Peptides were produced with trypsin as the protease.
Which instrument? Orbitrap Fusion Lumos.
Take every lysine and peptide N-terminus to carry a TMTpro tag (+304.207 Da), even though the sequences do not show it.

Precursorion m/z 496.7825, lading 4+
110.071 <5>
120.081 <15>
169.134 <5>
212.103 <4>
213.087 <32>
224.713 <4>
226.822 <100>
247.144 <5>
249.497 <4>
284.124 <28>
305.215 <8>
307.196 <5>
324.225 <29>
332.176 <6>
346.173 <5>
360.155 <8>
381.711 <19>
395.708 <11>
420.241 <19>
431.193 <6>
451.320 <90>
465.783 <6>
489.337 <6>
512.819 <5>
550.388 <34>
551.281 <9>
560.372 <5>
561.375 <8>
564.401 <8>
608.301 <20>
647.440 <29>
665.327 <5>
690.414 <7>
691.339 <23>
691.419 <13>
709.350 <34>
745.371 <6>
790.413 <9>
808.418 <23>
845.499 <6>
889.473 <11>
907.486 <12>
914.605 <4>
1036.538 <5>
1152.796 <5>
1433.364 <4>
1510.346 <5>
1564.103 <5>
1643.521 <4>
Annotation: 451.320 is y1, 550.388 is y2, 647.440 is y3, 324.225 is y3^2+, 465.783 is y6^2+, 420.241 is b1, 551.281 is b2, 608.301 is b3, 709.350 is b4, 808.418 is b5, 907.486 is b6, 691.339 is b4-H2O, 790.413 is b5-H2O, 889.473 is b6-H2O, 1036.538 is b7-H2O, 213.087 is int PD, 247.144 is int VF, 284.124 is int PDA, 360.155 is int FPD, 431.193 is int FPDA, 120.081 is imm(F), 305.215 is cleaved tag
Candidate: DMGTVVFPDAPVK
Confidence: high
Other candidates: none in contention
Chemical formula: C78[13C]14H148N16[15N]4O25S
Calculated mass: 1983.0996 Da
Explained intensity: 63%
Bonds covered: 10 of 12
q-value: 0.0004
Stretches of unproven order: P8-A10